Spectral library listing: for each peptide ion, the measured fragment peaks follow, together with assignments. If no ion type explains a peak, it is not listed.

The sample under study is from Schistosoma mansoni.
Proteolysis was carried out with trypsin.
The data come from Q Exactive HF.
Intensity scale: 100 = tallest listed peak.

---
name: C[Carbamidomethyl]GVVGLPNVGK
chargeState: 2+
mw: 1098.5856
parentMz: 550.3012
mz: [84.081,86.097,87.056,129.102,130.086,133.043,147.113,190.064,204.134,218.059,289.133,303.202,311.171,317.127,514.297,684.403,783.471]
h: [48,100,9,62,16,23,22,9,12,68,23,10,10,90,94,46,53]
assignment: ["immonium K-NH3","immonium L/I","immonium N","y1-H2O+","y1-NH3+","a1+","y1+","a2+","y2+","b2+","a3+","y3+","int(PNV)","b3+","y5+","y7+","y8+"]
Estimated confidence: 99%

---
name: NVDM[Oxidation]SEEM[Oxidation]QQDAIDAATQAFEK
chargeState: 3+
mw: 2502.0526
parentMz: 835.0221
mz: [186.123,187.071,214.119,230.114,244.092,258.145,276.101,301.149,315.130,329.144,423.223,494.260,519.185,605.296,723.366,794.403,821.294,865.443,980.468,1093.552,1164.589,1279.613]
h: [36,5,13,3,4,2,4,3,10,4,12,17,6,4,20,33,7,35,100,26,14,24]
assignment: ["a2+","int(DA)","b2+","int(TQ)","int(QD)","y2-H2O+","int(M[Oxidation]Q)","a3+","int(QDA)","b3+","y3+","y4+","int(M[Oxidation]QQD)","y5-NH3+","y6+","y7+","b7+","y8+","y9+","y10+","y11+","y12+"]
Estimated confidence: 99%

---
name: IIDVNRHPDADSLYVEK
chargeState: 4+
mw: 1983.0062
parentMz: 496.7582
mz: [147.113,173.128,199.180,201.123,213.087,227.175,229.118,235.144,258.144,263.139,276.155,342.202,375.222,399.152,486.183,538.287,667.328,711.410,820.477,831.451,848.473,1246.616,1315.639]
h: [49,8,71,25,17,17,15,43,74,22,58,17,52,33,9,100,19,30,8,7,93,28,22]
assignment: ["y1+","int(SL-CO)","a2+","int(SL)","int(PD)","b2+","int(ID)","int(YV-CO)","y2-H2O+","int(YV)","y2+","b3+","y3+","int(PDAD)","int(PDADS)","y4+","b12++","b6+","a7+","b7-NH3+","b7+","b11+","b12-H2O+"]
Estimated confidence: 99%

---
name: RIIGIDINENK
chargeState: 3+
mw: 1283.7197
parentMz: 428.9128
mz: [102.055,129.102,130.086,147.113,187.087,261.155,412.303,440.298,504.239,668.410,732.348]
h: [9,45,14,16,8,14,12,100,16,80,28]
assignment: ["immonium E","y1-H2O+","y1-NH3+","y1+","y3-NH3++","y2+","a4+","b4+","y4+","b6+","y6+"]
Estimated confidence: 99%